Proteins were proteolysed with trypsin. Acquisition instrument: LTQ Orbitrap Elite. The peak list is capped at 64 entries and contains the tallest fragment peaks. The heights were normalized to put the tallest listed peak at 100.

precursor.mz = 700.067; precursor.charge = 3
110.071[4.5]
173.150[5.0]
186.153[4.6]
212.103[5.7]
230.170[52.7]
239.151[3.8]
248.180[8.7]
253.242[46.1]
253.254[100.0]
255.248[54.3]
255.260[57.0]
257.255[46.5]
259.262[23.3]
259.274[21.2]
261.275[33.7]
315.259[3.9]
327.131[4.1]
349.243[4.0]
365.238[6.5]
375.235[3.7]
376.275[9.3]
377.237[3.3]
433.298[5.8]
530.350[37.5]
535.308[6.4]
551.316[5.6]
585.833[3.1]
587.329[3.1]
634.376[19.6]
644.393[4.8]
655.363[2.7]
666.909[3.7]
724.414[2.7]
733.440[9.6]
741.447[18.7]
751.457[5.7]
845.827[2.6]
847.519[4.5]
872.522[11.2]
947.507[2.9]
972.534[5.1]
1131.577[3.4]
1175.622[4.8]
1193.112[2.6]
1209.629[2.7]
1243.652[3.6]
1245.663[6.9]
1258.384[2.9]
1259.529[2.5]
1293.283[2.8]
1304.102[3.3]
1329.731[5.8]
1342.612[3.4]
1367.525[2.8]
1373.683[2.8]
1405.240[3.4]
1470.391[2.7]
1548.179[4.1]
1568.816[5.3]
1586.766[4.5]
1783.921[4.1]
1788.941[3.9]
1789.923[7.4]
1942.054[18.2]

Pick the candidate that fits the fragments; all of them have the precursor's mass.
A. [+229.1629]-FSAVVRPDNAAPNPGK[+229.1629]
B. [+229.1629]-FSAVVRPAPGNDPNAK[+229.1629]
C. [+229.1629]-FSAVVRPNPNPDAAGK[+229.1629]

A: [+229.1629]-FSAVVRPDNAAPNPGK[+229.1629]. How many b and y ions does each candidate match? 12 for A, 6 for B and 7 for C.

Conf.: 0.99
Explained peaks:
  230.170 intact tag
  349.243 a1
  376.275 y1
  377.237 b1
  433.298 y2
  530.350 y3
  535.308 b3
  551.316 b8^2+
  634.376 b4
  644.393 y4
  724.414 y5-NH3
  733.440 b5
  741.447 y5
  872.522 b6-NH3
  1209.629 y10
  1568.816 b13